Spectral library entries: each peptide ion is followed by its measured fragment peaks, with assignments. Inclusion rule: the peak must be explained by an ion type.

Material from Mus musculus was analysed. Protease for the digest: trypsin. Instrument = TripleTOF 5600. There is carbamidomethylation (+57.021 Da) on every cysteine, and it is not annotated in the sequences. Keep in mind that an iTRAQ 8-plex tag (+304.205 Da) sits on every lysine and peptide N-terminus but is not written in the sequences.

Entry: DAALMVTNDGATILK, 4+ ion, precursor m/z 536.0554
104.05,"8" imm. M
216.10,"5" TN internal
230.08,"7" ND internal
287.10,"5" NDG internal
305.21,"5" cleaved tag
331.12,"6" TND internal
420.24,"38" b1
451.32,"58" y1
491.27,"33" b2
534.31,"9" a3
562.31,"100" b3
564.40,"43" y2
647.40,"9" a4
675.39,"85" b4
677.48,"9" y3
778.52,"5" y4
806.44,"32" b5
905.51,"13" b6
Assignment confidence: near certain

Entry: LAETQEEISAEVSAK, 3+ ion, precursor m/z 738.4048
102.05,"13" imm. E
183.11,"13" IS-18 internal
201.12,"15" IS internal
230.11,"18" TQ internal
259.09,"19" EE internal
288.12,"13" SAE internal
305.21,"23" cleaved tag
418.29,"68" b1
451.31,"73" y1
489.34,"22" b2
522.35,"53" y2
609.38,"80" y3
618.38,"56" b3
701.40,"18" b4-18
708.45,"28" y4
719.42,"26" b4
976.52,"16" b6
1105.55,"100" b7
1218.65,"24" b8
Assignment confidence: near certain